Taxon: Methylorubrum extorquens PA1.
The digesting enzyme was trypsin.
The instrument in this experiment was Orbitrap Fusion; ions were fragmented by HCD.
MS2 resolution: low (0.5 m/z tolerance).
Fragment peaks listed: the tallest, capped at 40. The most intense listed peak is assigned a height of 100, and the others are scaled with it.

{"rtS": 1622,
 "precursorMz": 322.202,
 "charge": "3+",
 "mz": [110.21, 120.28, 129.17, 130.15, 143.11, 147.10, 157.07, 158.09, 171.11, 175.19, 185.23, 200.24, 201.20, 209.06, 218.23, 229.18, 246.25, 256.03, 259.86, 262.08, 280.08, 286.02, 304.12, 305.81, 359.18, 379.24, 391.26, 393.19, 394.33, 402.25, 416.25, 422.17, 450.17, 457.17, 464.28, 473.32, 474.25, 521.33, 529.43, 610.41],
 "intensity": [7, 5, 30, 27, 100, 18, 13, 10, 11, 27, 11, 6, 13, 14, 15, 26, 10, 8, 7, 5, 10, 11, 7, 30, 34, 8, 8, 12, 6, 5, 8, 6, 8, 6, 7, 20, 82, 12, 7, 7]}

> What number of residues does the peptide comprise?
Its length is 10 residues.

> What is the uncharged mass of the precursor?
It is 963.584 Da, since (m/z − 1.00728) × 3 gives that value.

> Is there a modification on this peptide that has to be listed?
Modifications to report: none.

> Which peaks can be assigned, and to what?
147.10 y1, 218.23 y2, 402.25 y4, 473.32 y5, 610.41 y6, 305.81 y6^2, 185.23 b2, 129.17 y1-H2O, 200.24 y2-H2O, 201.20 y2-NH3, 474.25 b5-H2O, 157.07 a2, 110.21 immonium H

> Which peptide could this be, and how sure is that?
IAGIHAALAK - 98%